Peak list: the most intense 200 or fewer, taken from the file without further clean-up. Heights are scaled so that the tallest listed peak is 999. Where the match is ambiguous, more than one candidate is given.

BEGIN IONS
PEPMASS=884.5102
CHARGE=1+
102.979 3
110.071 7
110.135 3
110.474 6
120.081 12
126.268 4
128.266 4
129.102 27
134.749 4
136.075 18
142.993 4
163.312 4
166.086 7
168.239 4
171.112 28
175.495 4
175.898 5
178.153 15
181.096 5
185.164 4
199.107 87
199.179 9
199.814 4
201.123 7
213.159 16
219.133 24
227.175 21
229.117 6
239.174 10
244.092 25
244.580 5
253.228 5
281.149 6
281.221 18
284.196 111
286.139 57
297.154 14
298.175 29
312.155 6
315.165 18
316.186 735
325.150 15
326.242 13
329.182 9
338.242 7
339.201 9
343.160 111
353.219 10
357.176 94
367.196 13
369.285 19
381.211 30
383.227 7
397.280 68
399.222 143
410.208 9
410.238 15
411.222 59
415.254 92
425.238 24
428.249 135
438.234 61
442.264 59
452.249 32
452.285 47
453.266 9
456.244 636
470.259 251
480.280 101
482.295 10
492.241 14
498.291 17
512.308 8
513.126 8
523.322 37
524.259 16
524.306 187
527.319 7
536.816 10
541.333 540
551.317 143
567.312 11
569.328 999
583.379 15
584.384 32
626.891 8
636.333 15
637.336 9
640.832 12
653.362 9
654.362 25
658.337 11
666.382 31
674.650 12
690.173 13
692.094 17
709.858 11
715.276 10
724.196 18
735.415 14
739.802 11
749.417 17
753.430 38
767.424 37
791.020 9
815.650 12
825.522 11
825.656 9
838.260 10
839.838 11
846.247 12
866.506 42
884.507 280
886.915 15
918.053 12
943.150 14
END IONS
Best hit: LLGDAVPTV
Chance of being right: 0.99
PTMs: none
Calculated mass: 883.5015 Da
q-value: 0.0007
Protein: Apolipoprotein B receptor (APOBR, Q0VD83)
Location: 29-37
Observed mass: 883.503 Da
Explained peaks: 171.11 [internal LG], 181.10 [internal PT-H2O], 199.11 [internal PT], 199.18 [a_2+], 201.12 [y_2-H2O+], 219.13 [y_2+], 227.18 [b_2+], 244.09 [internal GDA], 284.20 [b_3+], 286.14 [internal LGD], 298.18 [y_3-H2O+], 316.19 [y_3+], 343.16 [internal GDAV], 357.18 [internal LGDA], 381.21 [b_4-H2O+], 399.22 [b_4+], 415.25 [y_4+], 442.26 [a_5+], 452.25 [b_5-H2O+], 470.26 [b_5+], 541.33 [a_6+], 551.32 [b_6-H2O+], 569.33 [b_6+], 658.34 [y_7+], 666.38 [b_7+], 749.42 [b_8-H2O+], 767.42 [b_8+], 884.51 [precursor+]

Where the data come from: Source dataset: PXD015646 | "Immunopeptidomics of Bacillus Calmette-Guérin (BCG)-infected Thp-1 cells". Recorded for this sample: organism: Homo sapiens infected with Mycobacterium bovis BCG; strain: THP-1; material: macrophage-like cells (PMA-differentiated); treatment: infection with BCG-GFP; extract: HLA class I-bound peptides (W6/32 immunoprecipitation); fraction: pooled even HPLC fractions. Take into account that no protease digestion was applied to these peptides. The instrument was Orbitrap Fusion Lumos.